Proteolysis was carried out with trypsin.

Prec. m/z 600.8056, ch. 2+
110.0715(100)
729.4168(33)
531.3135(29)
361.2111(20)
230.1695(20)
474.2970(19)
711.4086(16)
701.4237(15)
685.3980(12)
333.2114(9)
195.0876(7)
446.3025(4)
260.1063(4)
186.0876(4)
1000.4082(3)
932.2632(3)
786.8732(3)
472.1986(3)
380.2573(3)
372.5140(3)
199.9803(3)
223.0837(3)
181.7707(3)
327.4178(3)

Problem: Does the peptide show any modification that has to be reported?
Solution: Yes. Reportable: a TMT 6/10/11-plex tag on the N-terminus.

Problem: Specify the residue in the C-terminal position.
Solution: M, methionine.

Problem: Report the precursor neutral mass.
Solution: Evaluating 2 × (m/z − 1.00728) gives 1199.597 Da.

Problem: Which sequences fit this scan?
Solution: (+229.16)-MIGPTHGQM
Estimated confidence: 95%

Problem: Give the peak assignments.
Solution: {"472.1986": "y4", "361.2111": "b1", "474.2970": "b2", "531.3135": "b3", "729.4168": "b5", "260.1063": "y2-H2O", "711.4086": "b5-H2O", "333.2114": "a1", "446.3025": "a2", "701.4237": "a5", "186.0876": "internal GQ", "195.0876": "internal HG", "110.0715": "Imm-H", "230.1695": "whole tag"}

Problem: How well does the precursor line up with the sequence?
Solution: We calculate m/z 600.8070, so the error is -2.3 ppm.

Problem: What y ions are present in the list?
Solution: y4.

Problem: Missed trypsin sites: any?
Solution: Zero.